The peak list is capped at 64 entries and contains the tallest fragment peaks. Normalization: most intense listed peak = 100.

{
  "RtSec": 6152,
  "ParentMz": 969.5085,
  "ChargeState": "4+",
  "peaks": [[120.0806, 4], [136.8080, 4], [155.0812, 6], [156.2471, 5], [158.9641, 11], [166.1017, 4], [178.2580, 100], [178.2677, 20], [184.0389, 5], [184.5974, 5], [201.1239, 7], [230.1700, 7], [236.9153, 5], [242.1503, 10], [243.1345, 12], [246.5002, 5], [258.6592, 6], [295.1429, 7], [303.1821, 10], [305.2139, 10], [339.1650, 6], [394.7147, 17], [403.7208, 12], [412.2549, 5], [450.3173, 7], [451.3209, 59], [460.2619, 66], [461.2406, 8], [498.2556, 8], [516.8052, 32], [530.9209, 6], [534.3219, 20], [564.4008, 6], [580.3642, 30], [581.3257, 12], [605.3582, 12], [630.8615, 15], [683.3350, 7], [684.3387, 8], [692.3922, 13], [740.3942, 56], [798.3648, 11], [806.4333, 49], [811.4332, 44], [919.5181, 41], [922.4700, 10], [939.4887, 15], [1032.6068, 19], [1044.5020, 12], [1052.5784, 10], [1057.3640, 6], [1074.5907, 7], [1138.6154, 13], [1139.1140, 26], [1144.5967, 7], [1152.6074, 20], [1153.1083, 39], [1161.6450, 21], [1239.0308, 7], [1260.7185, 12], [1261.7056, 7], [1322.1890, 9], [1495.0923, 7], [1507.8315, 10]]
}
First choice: [TMTpro]-GTAASNLIEVFVDGQSVM[Oxidation]VEPGTTVLQAC[Carbamidomethyl]EK[TMTpro]
ID confidence: uncertain
Other possibilities: [TMTpro]-GTAASNLIEVFVDGQSVMVEP[Oxidation]GTTVLQAC[Carbamidomethyl]EK[TMTpro] (uncertain)
Taxon: Mus musculus; Observed mass: 3874.005 Da
Fragment assignments, assuming the first: imm F 120.08 | int PG 155.08 | int TV 201.12 | int LQ 242.15 | int IE 243.13 | cleaved tag 305.21 | int VLQA 412.25 | y1 451.32 | y5-18^2 461.24 | b3 534.32 | y2 580.36 | b4 605.36 | b5 692.39 | y3 740.39 | b6 806.43 | y4 811.43 | b7 919.52 | y5-17 922.47 | y5 939.49 | b8 1032.61 | y6 1052.58 | b9 1161.65 | b10 1260.72

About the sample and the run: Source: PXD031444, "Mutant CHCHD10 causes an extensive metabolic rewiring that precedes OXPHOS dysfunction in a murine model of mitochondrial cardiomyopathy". Origin (species): Mus musculus. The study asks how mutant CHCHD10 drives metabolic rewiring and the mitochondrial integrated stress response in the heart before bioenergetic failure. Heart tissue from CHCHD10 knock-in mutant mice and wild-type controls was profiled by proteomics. Proteolysis was carried out with trypsin. Mass spectrometer Orbitrap Fusion Lumos, fragmentation HCD.